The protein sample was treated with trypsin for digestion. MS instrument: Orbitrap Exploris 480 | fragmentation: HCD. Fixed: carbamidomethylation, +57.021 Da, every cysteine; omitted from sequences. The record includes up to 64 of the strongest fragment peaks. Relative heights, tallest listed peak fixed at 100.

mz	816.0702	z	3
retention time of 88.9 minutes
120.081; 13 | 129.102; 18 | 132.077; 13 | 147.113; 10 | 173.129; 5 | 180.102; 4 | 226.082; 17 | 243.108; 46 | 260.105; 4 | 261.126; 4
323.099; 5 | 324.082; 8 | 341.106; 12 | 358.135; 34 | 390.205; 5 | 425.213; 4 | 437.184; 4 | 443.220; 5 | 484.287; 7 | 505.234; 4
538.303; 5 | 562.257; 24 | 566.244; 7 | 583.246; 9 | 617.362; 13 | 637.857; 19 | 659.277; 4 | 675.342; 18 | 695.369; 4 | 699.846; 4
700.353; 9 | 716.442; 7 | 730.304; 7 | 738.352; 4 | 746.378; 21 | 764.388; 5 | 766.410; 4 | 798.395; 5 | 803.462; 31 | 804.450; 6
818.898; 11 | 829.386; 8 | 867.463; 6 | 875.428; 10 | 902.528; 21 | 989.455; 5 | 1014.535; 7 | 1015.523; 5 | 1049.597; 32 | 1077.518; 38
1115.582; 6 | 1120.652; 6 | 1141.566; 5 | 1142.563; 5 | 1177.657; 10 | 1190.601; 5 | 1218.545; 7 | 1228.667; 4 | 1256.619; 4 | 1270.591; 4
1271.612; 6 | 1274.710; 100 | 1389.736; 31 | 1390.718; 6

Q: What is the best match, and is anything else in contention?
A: VDLRPGQTFTLDNNEALGDQSR (prob. 99%)

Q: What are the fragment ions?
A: 390.21 = y3; 505.23 = y4; 562.26 = y5; 675.34 = y6; 746.38 = y7; 875.43 = y8; 989.46 = y9; 1218.55 = y11; 484.29 = b4; 766.41 = b7; 867.46 = b8; 1014.54 = b9; 1115.58 = b10; 1228.67 = b11; 120.08 = immonium F
Probably mixed in: NQDPGAFVSVSGGGVLK, charge 2, m/z 816.43; its peaks: 147.11 = y1; 243.11 = b2; 358.14 = b3; 583.25 = b6; 617.36 = y7; 803.46 = y9; 829.39 = b8; 902.53 = y10; 1049.60 = y11; 1177.66 = y13; 1274.71 = y14; 1389.74 = y15